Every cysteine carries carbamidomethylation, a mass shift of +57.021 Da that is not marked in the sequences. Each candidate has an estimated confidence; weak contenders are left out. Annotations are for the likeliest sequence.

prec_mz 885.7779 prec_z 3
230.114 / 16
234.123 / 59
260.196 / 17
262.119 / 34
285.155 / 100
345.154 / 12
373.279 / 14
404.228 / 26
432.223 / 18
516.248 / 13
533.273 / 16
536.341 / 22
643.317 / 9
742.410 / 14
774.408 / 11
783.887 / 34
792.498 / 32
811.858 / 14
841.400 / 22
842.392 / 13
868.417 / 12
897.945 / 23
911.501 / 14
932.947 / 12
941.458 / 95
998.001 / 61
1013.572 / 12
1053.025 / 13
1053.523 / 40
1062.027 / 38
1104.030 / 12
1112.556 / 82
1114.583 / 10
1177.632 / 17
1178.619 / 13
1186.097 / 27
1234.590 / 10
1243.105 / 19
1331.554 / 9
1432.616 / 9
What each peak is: 260.196 is y2 +LK, 373.279 is y3 +I, 536.341 is y4 +Y, 792.498 is y7 +AGK, 783.887 is y13^2+, 841.400 is y14^2+ +D, 897.945 is y15^2+ +I, 941.458 is y16^2+ +S, 998.001 is y17^2+ +L, 1062.027 is y18^2+ +Q, 1112.556 is y19^2+ +T, 1186.097 is y20^2+ +F, 1243.105 is y21^2+ +N, 285.155 is b3 +GIN, 432.223 is b4 +F, 533.273 is b5 +T, 774.408 is b7 +QL, 932.947 is y16-NH3^2+, 1053.025 is y18-H2O^2+, 1053.523 is y18-NH3^2+, 1104.030 is y19-NH3^2+, 1234.590 is y21-NH3^2+, 516.248 is b5-NH3, 643.317 is b6-H2O, 404.228 is a4, 230.114 is internal-TQ, 234.123 is internal-NF-CO, 262.119 is internal-NF
Candidates, best first:
  GINFTQLSIDNCDRNDAGKYILK, 0.99
PTMs: only the fixed ones
Elemental formula: C114H183N33O38S
Error: -0.1 ppm
Share of listed intensity explained: 85%
Bond coverage: 13 of 22
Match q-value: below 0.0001
Protein match: Titin (Ttn, A2ASS6)
Protein positions: 25863-25885
Species: Mus musculus
Observed mass: 2654.312 Da
Order taken from the database: G1-I2, N11-D16, A17-K19, L22-K23

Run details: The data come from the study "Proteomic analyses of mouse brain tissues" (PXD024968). Sample origin: Mus musculus. The protein sample was treated with trypsin for digestion. Instrument = Q Exactive HF; fragmentation = HCD.